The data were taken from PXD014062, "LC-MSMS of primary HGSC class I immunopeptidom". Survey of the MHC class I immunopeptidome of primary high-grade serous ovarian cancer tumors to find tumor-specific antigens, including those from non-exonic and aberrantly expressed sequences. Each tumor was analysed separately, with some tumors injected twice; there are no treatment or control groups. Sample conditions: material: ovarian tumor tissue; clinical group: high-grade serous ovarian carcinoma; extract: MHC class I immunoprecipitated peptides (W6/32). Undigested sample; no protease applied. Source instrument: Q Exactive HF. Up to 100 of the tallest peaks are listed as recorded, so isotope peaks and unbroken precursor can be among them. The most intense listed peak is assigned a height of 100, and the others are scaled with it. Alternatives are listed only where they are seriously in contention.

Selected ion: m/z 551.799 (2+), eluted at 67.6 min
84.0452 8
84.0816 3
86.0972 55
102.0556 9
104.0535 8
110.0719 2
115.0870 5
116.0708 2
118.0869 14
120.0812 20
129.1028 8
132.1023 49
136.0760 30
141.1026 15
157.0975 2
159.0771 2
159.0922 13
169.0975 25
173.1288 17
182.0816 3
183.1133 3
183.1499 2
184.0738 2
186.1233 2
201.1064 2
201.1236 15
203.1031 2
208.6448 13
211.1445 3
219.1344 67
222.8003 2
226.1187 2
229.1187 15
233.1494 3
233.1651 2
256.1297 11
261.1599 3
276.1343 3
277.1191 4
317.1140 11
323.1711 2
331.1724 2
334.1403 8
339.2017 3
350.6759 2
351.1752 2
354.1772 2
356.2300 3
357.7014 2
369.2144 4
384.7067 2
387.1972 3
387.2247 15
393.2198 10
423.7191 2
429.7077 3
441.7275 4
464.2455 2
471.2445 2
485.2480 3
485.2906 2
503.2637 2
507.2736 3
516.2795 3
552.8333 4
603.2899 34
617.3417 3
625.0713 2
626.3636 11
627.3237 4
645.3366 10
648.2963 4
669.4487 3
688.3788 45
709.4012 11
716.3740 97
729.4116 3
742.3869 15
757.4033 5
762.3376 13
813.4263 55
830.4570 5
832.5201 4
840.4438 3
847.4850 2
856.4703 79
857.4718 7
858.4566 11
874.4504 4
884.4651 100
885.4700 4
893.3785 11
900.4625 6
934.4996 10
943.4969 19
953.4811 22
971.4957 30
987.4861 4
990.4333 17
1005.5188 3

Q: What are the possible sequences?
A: APYRDLPASL [almost certain]

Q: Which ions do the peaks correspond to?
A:
- y1, 132.10
- y2, 219.13
- y4, 387.22
- y8, 934.50
- y9++, 516.28
- b2, 169.10
- b5, 603.29
- b6, 716.37
- b7, 813.43
- b8, 884.47
- b9, 971.50
- y2-H2O, 201.12
- y4-H2O, 369.21
- y9-H2O++, 507.27
- b9-H2O, 953.48
- a2, 141.10
- a6, 688.38
- a8, 856.47
- a9, 943.50
- internal AS, 159.08
- internal LP-CO, 183.15
- internal LP, 211.14
- internal DL, 229.12
- internal PAS, 256.13
- internal PYRDL, 645.34
- internal PYRDLP, 742.39
- imm(L/I), 86.10
- imm(Y), 136.08
- a8 isotope, 857.47
- b8 isotope, 885.47